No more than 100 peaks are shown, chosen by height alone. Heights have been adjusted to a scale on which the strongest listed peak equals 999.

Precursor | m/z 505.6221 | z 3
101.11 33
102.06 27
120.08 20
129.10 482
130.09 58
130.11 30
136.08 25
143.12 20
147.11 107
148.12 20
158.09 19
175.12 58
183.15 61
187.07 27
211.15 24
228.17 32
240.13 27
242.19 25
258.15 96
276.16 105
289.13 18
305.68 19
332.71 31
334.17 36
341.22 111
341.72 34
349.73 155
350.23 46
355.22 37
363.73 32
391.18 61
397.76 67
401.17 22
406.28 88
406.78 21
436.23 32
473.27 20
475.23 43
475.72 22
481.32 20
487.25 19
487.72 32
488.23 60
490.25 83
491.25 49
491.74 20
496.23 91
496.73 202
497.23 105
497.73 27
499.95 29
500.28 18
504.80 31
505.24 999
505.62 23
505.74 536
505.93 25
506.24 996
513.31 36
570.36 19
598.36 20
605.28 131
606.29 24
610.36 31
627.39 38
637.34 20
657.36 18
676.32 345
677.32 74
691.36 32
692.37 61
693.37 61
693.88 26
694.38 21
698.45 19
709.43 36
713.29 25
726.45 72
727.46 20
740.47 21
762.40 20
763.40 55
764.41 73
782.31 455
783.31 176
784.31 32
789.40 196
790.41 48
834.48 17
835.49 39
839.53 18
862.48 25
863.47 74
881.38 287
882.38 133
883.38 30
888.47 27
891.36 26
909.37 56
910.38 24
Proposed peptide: KLKEQVLADVDEK (prob. 99%)
Mods: none
Chemical formula: C66H115N17O23
Bonds covered: 9 of 12
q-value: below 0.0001
Observed mass: 1513.844 Da
Marked peaks:
101.11	a1
102.06	imm E
129.10	y1-H2O
130.09	y1-NH3
130.11	y1-H2O isotope
147.11	y1
148.12	y1 isotope
242.19	b2
258.15	y2-H2O
276.16	y2
305.68	b5-NH3^2
341.22	internal-QVL
355.22	b6-NH3^2
363.73	b6^2
391.18	y3
401.17	internal-ADVD
481.32	b4-H2O
490.25	y4
499.95	parent-NH3^3
500.28	parent-NH3^3 isotope
513.31	b9^2
605.28	y5
606.29	y5 isotope
610.36	b5-NH3
627.39	b5
637.34	y11^2
676.32	y6
677.32	y6 isotope
709.43	b6-NH3
726.45	b6
727.46	b6 isotope
789.40	y7
790.41	y7 isotope
839.53	b7
888.47	y8

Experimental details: Species in the dataset: Nitratidesulfovibrio vulgaris str. Hildenborough and Methanococcus maripaludis S2. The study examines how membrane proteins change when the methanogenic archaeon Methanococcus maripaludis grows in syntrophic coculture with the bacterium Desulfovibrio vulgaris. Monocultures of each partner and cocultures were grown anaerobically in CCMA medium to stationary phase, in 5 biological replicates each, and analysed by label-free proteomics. Conditions of this sample: material: whole cells; medium: CCMA medium, anaerobic, 37 °C; time: stationary phase. Peptides were generated by digestion with trypsin. Acquisition details: instrument Orbitrap Exploris 480, fragmentation HCD.